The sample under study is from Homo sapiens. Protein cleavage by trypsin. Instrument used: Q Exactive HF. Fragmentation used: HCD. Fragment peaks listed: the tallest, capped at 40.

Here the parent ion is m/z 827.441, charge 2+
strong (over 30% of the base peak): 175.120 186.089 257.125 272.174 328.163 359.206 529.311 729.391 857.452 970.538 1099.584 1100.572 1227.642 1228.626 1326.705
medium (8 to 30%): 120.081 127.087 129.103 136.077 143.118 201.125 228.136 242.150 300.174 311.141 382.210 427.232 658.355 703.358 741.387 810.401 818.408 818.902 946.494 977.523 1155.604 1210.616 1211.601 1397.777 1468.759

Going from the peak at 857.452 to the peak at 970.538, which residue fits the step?
For a gap of 113.086, the match is leucine or isoleucine (L/I), with residue mass 113.084.

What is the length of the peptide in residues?
16 residues long.

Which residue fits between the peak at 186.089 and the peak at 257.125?
The observed gap, 71.036, agrees with the residue mass of alanine (A), 71.037.

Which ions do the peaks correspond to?
175.120,y1
272.174,y2
359.206,y3
529.311,y5
658.355,y6
729.391,y7
857.452,y8
970.538,y9
1099.584,y10
1227.642,y11
1326.705,y12
186.089,b2
257.125,b3
328.163,b4
427.232,b5
1210.616,y11-NH3
311.141,b4-NH3
201.125,internal-LS
228.136,internal-VQ
242.150,internal-LQ

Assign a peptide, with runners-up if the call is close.
GQAAVQQ[+0.9840]LQAEGLSPR, confident

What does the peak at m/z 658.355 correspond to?
m/z 658.355: y6, the last 6 residues (EGLSPR), charge 1+.